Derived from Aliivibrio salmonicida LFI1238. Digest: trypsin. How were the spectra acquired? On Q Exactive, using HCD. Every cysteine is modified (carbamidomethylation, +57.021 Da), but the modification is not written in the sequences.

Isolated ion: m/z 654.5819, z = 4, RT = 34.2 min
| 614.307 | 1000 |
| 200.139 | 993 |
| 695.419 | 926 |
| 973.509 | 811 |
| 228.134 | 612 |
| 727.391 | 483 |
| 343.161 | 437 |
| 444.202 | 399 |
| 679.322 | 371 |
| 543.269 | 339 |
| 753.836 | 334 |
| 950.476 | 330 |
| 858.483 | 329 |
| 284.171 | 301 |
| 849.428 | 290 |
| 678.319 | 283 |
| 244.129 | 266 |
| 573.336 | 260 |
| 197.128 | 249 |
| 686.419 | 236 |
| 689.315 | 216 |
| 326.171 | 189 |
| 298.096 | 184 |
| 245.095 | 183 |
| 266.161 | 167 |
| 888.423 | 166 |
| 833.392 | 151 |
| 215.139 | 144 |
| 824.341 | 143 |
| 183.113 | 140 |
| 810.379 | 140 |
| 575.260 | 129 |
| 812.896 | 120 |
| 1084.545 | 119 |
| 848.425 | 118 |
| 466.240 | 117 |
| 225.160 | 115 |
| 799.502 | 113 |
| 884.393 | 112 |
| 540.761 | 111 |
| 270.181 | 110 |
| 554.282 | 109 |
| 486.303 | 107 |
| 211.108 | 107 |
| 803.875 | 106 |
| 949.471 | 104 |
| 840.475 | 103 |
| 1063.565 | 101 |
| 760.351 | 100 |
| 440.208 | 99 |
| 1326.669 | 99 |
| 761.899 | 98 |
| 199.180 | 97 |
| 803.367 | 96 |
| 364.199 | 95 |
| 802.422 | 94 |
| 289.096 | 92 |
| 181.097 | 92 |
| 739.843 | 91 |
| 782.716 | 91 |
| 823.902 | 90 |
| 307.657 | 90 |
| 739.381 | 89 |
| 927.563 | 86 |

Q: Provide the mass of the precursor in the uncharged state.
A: The expression (m/z − 1.00728) × 4 evaluates to 2614.298 Da.

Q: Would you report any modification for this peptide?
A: Yes, it has oxidation on M5.

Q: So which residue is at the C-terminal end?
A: That is lysine (K).

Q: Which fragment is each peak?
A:
- 266.161: y2-H2O+
- 270.181: b3+
- 284.171: y2+
- 307.657: y5++
- 326.171: b6++
- 364.199: y6++
- 444.202: y3+
- 543.269: y4+
- 554.282: PVELD internal
- 614.307: y5+
- 727.391: y6+
- 761.899: y13++
- 782.716: y20+++
- 823.902: b15++
- 840.475: y7+
- 888.423: b16++
- 1084.545: y9+
- 1326.669: y11+

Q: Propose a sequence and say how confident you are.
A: AVVPM[+15.9949]HTFGHPVELDELIAVCHK, 0.99